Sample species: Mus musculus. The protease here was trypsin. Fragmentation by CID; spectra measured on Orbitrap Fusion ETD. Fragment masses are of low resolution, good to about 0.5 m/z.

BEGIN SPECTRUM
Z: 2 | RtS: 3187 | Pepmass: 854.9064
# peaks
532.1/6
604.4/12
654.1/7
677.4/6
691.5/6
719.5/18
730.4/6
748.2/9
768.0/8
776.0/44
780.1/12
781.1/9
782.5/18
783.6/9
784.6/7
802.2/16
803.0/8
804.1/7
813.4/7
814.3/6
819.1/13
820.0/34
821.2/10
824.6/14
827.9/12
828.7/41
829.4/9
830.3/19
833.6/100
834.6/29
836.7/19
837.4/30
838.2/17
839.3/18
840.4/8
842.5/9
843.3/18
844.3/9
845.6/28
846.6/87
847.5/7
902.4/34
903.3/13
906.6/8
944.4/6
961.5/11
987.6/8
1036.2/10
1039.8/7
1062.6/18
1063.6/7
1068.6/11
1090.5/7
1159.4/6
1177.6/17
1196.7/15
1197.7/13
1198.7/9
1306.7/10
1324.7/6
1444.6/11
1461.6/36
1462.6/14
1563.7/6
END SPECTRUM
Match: [Carbamyl]-DIMEDTIEDKLDTK
Assignment confidence: high, 85%
PTMs: carbamylation on the N-terminus | Error: +6.4 ppm | Share of listed intensity explained: 25% | Backbone bonds with an ion: 7 of 13 | Protein: Syntaxin-binding protein 1 (Stxbp1, O08599) | Measured neutral mass: 1707.798 Da
Peak labels:
y5 604.4
y11++ 654.1
y6 or y12++ 719.5
b6-H2O 730.4
b6 748.2
y13++ 776.0
b7-H2O 843.3
b7-H2O iso1 844.3
y8-NH3 944.4
y8 961.5
y9 1062.6
y9 iso1 1063.6
y10-H2O 1159.4
y10 1177.6
y11 1306.7
b12-NH3 1444.6
b12 1461.6
b12 iso1 1462.6